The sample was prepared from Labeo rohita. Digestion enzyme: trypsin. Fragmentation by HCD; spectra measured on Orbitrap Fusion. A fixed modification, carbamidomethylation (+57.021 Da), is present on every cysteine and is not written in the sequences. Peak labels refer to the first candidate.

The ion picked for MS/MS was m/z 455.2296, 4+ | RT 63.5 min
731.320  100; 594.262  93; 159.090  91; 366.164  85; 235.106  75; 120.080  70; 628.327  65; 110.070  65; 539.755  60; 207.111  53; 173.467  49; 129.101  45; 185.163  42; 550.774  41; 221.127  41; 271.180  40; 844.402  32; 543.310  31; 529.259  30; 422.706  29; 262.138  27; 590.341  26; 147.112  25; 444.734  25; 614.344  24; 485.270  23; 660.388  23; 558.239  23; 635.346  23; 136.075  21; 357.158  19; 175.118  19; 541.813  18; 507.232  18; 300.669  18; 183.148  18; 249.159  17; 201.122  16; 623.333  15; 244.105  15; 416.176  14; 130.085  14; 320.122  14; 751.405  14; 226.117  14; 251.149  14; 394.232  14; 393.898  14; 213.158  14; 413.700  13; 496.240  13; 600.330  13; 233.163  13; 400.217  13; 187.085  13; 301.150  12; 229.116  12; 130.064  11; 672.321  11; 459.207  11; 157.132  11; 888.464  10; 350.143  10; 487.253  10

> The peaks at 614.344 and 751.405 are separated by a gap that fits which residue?
Gap: 137.061 | Match: histidine (H) | Residue mass: 137.059

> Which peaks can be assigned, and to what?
[(147.112, "y1 +K"), (262.138, "y2 +D"), (543.310, "y5 +PAL"), (614.344, "y6 +A"), (751.405, "y7 +H"), (888.464, "y8 +H"), (444.734, "y8^2"), (550.774, "y10^2 +PD"), (672.321, "y12^2 +GW"), (213.158, "b2 +VL"), (129.101, "y1-H2O"), (130.085, "y1-NH3"), (185.163, "a2"), (320.122, "DFG internal"), (350.143, "PDH internal"), (558.239, "PDHHA internal"), (110.070, "Imm-H"), (120.080, "Imm-F"), (159.090, "Imm-W")]

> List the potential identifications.
1. VLDFGWPDHHAPALDK: 99%
Another precursor seems to contribute: LDKGDVISFIHSNSMR, charge 4, m/z 455.49; its peaks: y1 175.118, b2 229.116, y4 507.232, b5 529.259, y5 594.262, b6 628.327, y6 731.320, y7 844.402